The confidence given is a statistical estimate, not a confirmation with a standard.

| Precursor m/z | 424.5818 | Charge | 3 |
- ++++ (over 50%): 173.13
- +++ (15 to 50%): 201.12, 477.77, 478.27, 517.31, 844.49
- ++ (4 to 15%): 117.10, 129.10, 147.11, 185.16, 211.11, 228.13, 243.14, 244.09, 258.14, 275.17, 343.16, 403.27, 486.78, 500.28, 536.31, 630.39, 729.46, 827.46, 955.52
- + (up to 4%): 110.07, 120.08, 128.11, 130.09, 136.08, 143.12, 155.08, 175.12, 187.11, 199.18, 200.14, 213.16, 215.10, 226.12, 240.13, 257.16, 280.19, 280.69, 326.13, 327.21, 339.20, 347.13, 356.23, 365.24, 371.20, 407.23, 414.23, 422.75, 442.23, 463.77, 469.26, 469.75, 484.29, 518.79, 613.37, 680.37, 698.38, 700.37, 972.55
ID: SLVQDVINKQK (high)
Mass error: -0.7 ppm
Backbone bonds with an ion: 9 of 10
Precursor neutral mass: 1270.724 Da
Order not fixed by the main ion series: S1-L2
Peaks accounted for:
129.10 y1-H2O
130.09 y1-NH3
147.11 y1
173.13 a2
185.16 internal LV-CO
187.11 internal DV-CO
200.14 internal VQ-CO
201.12 b2
213.16 internal LV
215.10 internal DV
228.13 internal VQ
243.14 internal NK
244.09 internal QD
257.16 y2-H2O
258.14 y2-NH3
275.17 y2
343.16 internal VQD
356.23 internal INK
365.24 y6^2+
371.20 internal NKQ
403.27 y3
414.23 y7-NH3^2+
422.75 y7^2+
442.23 internal VQDV
477.77 y8-H2O^2+
478.27 y8-NH3^2+
484.29 internal INKQ
486.78 y8^2+
500.28 y4-NH3
517.31 y4
536.31 y9^2+
613.37 y5-NH3
630.39 y5
729.46 y6
827.46 y7-NH3
844.49 y7
955.52 y8-NH3
972.55 y8

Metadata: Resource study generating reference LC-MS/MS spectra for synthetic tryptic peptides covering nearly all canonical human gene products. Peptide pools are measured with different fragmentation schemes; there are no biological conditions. Conditions of this sample: run type: standard. The peptide ions were fragmented by HCD. Material: synthetic peptides.